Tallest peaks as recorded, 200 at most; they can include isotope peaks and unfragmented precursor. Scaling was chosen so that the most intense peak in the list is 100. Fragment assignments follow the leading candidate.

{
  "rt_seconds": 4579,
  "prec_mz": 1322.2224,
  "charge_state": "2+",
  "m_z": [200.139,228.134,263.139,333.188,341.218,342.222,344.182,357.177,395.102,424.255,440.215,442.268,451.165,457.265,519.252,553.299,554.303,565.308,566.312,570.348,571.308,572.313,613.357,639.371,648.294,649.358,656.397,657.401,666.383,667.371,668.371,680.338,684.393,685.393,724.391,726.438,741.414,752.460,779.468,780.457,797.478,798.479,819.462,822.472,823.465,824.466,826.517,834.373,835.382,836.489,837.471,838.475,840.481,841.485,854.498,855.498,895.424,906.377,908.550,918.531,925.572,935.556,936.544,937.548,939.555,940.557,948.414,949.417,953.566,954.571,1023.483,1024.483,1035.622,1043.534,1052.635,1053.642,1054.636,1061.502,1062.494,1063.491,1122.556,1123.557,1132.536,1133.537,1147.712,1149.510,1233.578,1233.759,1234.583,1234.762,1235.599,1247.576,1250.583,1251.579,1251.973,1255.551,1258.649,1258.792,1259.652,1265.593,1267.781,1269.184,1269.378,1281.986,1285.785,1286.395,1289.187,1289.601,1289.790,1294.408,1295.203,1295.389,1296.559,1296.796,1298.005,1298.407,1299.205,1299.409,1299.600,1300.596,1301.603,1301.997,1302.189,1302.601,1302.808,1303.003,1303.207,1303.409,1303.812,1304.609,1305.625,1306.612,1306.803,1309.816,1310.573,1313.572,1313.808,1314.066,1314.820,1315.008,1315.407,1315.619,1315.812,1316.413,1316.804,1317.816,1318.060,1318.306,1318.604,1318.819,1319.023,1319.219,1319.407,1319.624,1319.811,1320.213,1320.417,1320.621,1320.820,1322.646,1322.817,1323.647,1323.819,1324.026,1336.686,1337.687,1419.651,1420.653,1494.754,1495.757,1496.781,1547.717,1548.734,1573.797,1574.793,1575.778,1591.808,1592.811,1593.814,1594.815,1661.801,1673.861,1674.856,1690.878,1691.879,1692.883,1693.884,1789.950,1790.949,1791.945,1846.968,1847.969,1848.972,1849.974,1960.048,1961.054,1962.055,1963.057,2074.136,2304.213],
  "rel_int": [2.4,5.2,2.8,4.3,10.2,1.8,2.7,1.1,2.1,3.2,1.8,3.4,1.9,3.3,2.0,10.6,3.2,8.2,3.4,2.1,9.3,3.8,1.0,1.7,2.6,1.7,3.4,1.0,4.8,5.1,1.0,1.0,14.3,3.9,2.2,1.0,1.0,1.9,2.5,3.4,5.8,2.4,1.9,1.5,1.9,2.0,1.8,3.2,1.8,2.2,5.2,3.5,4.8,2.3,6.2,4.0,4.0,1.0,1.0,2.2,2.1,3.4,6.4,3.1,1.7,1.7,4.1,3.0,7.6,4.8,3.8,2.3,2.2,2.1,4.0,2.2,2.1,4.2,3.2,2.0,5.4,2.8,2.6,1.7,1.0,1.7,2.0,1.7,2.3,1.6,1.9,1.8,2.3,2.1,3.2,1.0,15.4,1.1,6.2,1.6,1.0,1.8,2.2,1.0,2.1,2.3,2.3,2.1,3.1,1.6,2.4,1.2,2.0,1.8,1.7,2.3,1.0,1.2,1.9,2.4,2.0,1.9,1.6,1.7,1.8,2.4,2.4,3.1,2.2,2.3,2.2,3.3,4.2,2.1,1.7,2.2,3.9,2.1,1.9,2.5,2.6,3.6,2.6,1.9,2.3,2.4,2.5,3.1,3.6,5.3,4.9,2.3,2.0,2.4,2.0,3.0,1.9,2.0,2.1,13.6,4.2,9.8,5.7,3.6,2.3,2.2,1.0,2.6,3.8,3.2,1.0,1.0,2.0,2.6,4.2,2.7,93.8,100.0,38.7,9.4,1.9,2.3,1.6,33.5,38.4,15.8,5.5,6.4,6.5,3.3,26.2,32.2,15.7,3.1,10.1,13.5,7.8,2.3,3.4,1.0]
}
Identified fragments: 565.31 (y4) | 680.34 (y5 +D) | 895.42 (y7 +SQ) | 1023.48 (y8 +Q) | 1122.56 (y9 +V) | 1336.69 (y11 +TI) | 1494.75 (y13 +GT) | 1591.81 (y14 +P) | 1690.88 (y15 +V) | 1789.95 (y16 +V) | 1846.97 (y17 +G) | 1960.05 (y18 +L) | 228.13 (b2 +NL) | 341.22 (b3 +L) | 442.27 (b4 +T) | 571.31 (b5 +E) | 684.39 (b6 +I) | 797.48 (b7 +L) | 854.50 (b8 +G) | 953.57 (b9 +V) | 1052.64 (b10 +V) | 1573.80 (y14-H2O) | 1574.79 (y14-NH3) | 1673.86 (y15-NH3) | 424.26 (b4-H2O) | 553.30 (b5-H2O) | 666.38 (b6-H2O) | 667.37 (b6-NH3) | 779.47 (b7-H2O) | 780.46 (b7-NH3) | 836.49 (b8-H2O) | 837.47 (b8-NH3) | 935.56 (b9-H2O) | 936.54 (b9-NH3) | 200.14 (a2) | 656.40 (a6) | 925.57 (a9) | 344.18 (int LTE) | 357.18 (int PGTT) | 457.27 (int LLTE) | 342.22 (b3+i) | 554.30 (b5-H2O+i) | 566.31 (y4+i) | 572.31 (b5+i) | 657.40 (a6+i) | 668.37 (b6-NH3+i) | 685.39 (b6+i) | 798.48 (b7+i) | 838.48 (b8-NH3+i) | 855.50 (b8+i) | 937.55 (b9-NH3+i) | 954.57 (b9+i) | 1024.48 (y8+i) | 1053.64 (b10+i) | 1054.64 (b10+2i) | 1123.56 (y9+i) | 1337.69 (y11+i) | 1495.76 (y13+i) | 1592.81 (y14+i) | 1593.81 (y14+2i) | 1594.82 (y14+3i) | 1674.86 (y15-NH3+i) | 1691.88 (y15+i) | 1692.88 (y15+2i) | 1693.88 (y15+3i) | 1790.95 (y16+i) | 1791.95 (y16+2i) | 1847.97 (y17+i) | 1848.97 (y17+2i) | 1849.97 (y17+3i) | 1961.05 (y18+i) | 1962.06 (y18+2i) | 1963.06 (y18+3i)
Plausible peptides:
- NLLTEILGVVPGTTIVQSQDNYIR | near certain
Modified residues: none
Molecular formula: C117H195N31O38
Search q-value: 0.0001
Protein match: Sll1620 protein (sll1620, P73730)
Organism: Synechocystis sp.

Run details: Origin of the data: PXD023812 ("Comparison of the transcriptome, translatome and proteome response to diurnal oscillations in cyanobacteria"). The sample comes from Synechocystis sp. PCC 6803 substr. GT-I. Sample details: strain: PCC 6803 substrain GT-I; material: cells; medium: BG-11; setting: turbidostat photobioreactor, artificial day-night light regime, 7% CO2. Proteins were cut into peptides with trypsin. Instrument: Q Exactive HF, HCD.